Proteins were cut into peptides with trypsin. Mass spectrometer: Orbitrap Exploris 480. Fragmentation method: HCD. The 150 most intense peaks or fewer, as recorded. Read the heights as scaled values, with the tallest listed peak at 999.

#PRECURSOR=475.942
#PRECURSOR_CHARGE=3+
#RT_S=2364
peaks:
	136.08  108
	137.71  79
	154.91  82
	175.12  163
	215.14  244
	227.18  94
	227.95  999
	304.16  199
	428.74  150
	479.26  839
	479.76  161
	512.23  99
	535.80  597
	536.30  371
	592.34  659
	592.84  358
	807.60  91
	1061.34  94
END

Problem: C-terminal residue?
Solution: It is arginine (R).

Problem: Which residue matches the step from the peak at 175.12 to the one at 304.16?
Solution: Observed 129.04, residue mass 129.04, matched to glutamate (E).

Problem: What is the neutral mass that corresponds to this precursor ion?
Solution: Mass (neutral) 1424.804 Da, computed as (m/z − 1.00728) × 3.

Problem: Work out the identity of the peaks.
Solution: 175.12 [y1 +R]; 304.16 [y2 +E]; 428.74 [y7(2+)]; 479.26 [y8(2+) +T]; 535.80 [y9(2+) +L]; 592.34 [y10(2+) +L]; 215.14 [a2]; 227.18 [int. LL]; 479.76 [y8(2+) 13C]; 592.84 [y10(2+) 13C]

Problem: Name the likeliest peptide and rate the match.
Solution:
* ELLLTGPRLEER | secure

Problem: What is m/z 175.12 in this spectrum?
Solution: The m/z 175.12 peak is y1, meaning the last residue (R), charge 1+.

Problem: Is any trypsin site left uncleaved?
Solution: The number of missed sites is 1: after R8.

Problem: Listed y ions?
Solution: y1, y2, y7, y8, y9 and y10.